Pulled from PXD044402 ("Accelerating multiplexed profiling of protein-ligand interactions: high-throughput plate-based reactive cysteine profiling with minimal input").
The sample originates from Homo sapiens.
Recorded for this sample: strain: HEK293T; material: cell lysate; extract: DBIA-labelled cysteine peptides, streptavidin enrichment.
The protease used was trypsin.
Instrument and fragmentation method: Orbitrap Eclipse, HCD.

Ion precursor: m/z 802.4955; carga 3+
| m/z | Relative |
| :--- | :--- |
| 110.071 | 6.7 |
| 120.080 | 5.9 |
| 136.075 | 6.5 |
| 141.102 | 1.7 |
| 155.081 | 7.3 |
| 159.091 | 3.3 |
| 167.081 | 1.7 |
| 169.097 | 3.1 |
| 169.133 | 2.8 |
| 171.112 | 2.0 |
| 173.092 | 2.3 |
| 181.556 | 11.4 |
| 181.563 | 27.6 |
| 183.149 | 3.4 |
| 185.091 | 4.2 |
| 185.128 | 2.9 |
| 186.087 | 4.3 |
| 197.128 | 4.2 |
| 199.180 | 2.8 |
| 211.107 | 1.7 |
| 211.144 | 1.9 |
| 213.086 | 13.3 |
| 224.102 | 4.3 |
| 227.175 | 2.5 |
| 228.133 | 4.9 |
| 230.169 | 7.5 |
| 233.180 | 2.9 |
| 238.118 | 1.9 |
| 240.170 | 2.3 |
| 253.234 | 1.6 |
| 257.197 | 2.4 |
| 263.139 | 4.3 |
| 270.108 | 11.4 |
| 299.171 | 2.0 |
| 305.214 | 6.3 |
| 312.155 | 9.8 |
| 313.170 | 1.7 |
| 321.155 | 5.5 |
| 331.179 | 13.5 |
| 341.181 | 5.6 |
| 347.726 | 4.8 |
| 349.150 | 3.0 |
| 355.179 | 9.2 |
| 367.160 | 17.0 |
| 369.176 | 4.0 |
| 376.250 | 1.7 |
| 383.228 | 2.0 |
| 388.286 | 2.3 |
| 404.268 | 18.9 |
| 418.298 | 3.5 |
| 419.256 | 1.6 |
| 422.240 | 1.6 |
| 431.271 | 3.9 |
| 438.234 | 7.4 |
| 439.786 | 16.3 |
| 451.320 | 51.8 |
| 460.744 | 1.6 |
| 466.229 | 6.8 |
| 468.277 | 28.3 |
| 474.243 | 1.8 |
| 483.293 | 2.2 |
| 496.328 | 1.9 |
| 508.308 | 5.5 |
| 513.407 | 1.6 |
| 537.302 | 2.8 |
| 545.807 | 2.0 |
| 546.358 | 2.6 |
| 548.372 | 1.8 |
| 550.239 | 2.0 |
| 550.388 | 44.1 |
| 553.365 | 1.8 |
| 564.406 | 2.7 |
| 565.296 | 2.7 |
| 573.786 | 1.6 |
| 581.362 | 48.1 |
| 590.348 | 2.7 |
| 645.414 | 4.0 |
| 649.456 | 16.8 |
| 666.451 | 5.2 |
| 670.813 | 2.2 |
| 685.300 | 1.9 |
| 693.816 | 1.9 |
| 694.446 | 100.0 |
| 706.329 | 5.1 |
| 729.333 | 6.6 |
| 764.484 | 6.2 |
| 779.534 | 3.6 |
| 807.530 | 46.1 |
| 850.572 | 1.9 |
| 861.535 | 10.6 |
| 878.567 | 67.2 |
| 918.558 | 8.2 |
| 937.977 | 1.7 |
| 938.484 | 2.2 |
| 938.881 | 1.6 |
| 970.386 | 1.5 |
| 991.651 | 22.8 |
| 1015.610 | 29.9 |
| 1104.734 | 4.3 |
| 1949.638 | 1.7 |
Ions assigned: 451.320 (y1) | 550.388 (y2) | 649.456 (y3) | 764.484 (y4) | 861.535 (y5) | 431.271 (y5²⁺) | 918.558 (y6) | 1015.610 (y7) | 508.308 (y7²⁺) | 468.277 (b1) | 581.362 (b2) | 694.446 (b3) | 807.530 (b4) | 878.567 (b5) | 991.651 (b6) | 1104.734 (b7) | 553.365 (a2) | 666.451 (a3) | 779.534 (a4) | 850.572 (a5) | 155.081 (int PG) | 173.092 (int AT) | 185.091 (int PD-CO) | 185.128 (int IA) | 186.087 (int NA) | 199.180 (int LI-CO) | 213.086 (int PD) | 227.175 (int LI) | 228.133 (int LN) | 270.108 (int GPD) | 299.171 (int LNA) | 312.155 (int PDV) | 367.160 (int PGPD) | 369.176 (int GPDV) | 466.229 (int PGPDV) | 565.296 (int PGPDVV) | 136.075 (immonium Y) | 305.214 (whole tag)
Leading candidate: (+304.21)-YLIIALLNATPGPDVVK(+304.21) - 99%
Modifications: a TMTpro tag on the N-terminus and a TMTpro tag on K17; Formula: C101[13C]14H191N21[15N]4O29; Error: +2.3 ppm; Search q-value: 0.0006; From protein: Intron Large complex component GCFC2 (GCFC2, P16383); Position in protein: 681-697